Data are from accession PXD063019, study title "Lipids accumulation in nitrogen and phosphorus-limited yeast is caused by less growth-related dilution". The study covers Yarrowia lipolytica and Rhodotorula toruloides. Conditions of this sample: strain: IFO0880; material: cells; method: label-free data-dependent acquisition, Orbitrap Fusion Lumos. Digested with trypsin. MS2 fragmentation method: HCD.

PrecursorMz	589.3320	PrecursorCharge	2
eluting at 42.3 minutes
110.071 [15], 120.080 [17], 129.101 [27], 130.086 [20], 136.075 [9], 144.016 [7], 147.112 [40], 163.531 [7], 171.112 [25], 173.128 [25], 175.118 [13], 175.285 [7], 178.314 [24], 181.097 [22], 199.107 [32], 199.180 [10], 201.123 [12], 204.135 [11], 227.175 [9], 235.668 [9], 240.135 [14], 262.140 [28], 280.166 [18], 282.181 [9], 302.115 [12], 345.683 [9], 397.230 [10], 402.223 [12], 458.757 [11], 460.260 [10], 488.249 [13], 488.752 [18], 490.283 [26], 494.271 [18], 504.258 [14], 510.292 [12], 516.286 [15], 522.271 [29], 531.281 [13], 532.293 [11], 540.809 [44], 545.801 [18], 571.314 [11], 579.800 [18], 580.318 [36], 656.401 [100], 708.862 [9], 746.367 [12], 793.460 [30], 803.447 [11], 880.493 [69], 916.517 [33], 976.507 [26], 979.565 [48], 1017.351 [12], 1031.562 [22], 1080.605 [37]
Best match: PTVSHPALLDK [99%]
Modifications: none
Theoretical neutral mass: 1176.6503 Da
Precursor mass error: -0.7 ppm
Bonds covered: 9 of 10
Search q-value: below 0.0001
Precursor neutral mass: 1176.649 Da
Termini: one end was not made by the enzyme
Stretches of unproven order: P6-A7
Interpreted peaks:
656.401 y6
880.493 y8
979.565 y9
540.809 y10^2+
147.112 y1
1080.605 y10
580.318 p-H2O^2+
916.517 b9
199.107 b2
793.460 y7
522.271 b5
262.140 y2
129.101 y1-H2O
490.283 y9^2+
171.112 a2
173.128 internal-TV-CO
181.097 b2-H2O
1031.562 b10
130.086 y1-NH3
494.271 a5
280.166 b3-H2O
516.286 b10^2+
110.071 imm(H)
504.258 b5-H2O
402.223 b8^2+
201.123 internal-TV
510.292 internal-PALLD
532.293 y10-NH3^2+
803.447 b8
458.757 b9^2+
397.230 y7^2+
199.180 internal-LL-CO
227.175 internal-LL
345.683 b7^2+
282.181 internal-PAL